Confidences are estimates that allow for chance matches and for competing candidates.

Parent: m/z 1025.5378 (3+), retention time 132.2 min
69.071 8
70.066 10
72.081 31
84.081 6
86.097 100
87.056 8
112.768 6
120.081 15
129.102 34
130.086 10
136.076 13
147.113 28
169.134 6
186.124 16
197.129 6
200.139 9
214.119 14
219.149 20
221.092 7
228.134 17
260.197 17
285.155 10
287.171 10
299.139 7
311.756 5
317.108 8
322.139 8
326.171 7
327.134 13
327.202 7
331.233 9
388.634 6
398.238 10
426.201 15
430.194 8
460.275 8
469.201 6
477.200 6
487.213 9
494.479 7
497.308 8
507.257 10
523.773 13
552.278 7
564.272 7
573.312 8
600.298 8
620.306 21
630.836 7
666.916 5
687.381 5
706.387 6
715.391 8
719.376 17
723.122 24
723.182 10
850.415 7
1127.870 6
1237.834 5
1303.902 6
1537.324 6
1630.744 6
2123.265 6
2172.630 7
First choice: GYTGKPIDTIVNIGIGGSDLGPVMVC[Carbamidomethyl]EALK, probability 0.90
Modified residues: carbamidomethylation on C26
Monoisotopic mass: 3073.5828 Da
Mass error: +2.9 ppm
Share of listed intensity explained: 67%
Cleavages seen: 14 of 29
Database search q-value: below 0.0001
Source protein: Glucose-6-phosphate isomerase (CNAG_03916, J9VJ43)
Protein positions: 148-177
Neutral mass: 3073.592 Da
Order taken from the database: G1-Y2, G4-K5, P6-I10, N12-G14, I15-L20, G21-V23
Assigned peaks:
86.097: imm(L/I)
129.102: y(1)-H2O
72.081: imm(V)
147.113: y(1)
620.306: y(5)
719.376: y(6)
228.134: int. NI
260.197: y(2)
186.124: int. GK
214.119: int. VN
136.076: imm(Y)
523.773: b(10)++
70.066: imm(P)
287.171: int. TGK
507.257: b(5)
398.238: int. NIGI
285.155: int. NIG
130.086: y(1)-NH3
331.233: y(3)
200.139: int. NI-CO
87.056: imm(N)
317.108: int. GGSD
460.275: y(4)
322.139: b(3)
573.312: b(11)++
715.391: b(14)++
327.202: int. IVN
221.092: b(2)
850.415: y(7)
326.171: int. PID
552.278: y(10)++
706.387: b(14)-H2O++
84.081: imm(K-NH3)
197.129: int. PV
169.134: int. PV-CO

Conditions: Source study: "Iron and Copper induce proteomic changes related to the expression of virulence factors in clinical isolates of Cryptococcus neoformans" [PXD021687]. Taxon: Cryptococcus neoformans VNI. Conditions of this sample: strain: clinical isolate 2807 (VNI); material: cytoplasmic protein extract of yeast cells; medium: minimal medium. Protease used: trypsin. Which instrument? Q Exactive HF.